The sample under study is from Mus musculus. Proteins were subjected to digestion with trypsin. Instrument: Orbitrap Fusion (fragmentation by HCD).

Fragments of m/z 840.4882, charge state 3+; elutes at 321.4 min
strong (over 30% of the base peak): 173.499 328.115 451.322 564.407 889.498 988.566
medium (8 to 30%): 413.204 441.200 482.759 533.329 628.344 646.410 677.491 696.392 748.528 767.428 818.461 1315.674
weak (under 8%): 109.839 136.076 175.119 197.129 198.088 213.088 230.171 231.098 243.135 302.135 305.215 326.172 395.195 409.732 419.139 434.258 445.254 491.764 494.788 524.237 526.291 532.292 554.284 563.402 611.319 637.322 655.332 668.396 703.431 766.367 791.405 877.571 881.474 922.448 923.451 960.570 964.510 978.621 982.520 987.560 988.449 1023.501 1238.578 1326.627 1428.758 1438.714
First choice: [TMTpro]-EVLGDAVPDDILTEAILK[TMTpro]
Confidence in the match: almost certain, 99%
Elemental formula: C101[13C]14H193N21[15N]4O36 | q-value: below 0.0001 | From protein: HBS1-like protein (Hbs1l, Q69ZS7) | Organism: Mus musculus | Measured neutral mass: 2518.443 Da | Residues whose order the peaks leave open: P8-D10
Peak labels: 197.129: int(VP), 213.088: int(PD), 231.098: int(TE), 302.135: int(TEA), 305.215: intact tag, 328.115: int(PDD), 434.258: b1, 441.200: int(PDDI), 451.322: y1, 533.329: b2, 554.284: int(PDDIL), 564.407: y2, 646.410: b3, 655.332: int(PDDILT), 677.491: y3, 703.431: b4, 748.528: y4, 818.461: b5, 877.571: y5, 889.498: b6, 960.570: a7, 978.621: y6, 988.566: b7, 1315.674: b10, 1428.758: b11
Probably co-isolated: [TMTpro]-DLYANTVLSGGTTMYPGIADR [z=3] - 175.119: y1, 628.344: y6, 696.392: b3, 767.428: b4, 791.405: y7, 881.474: b5, 922.448: y8, 982.520: b6, 1023.501: y9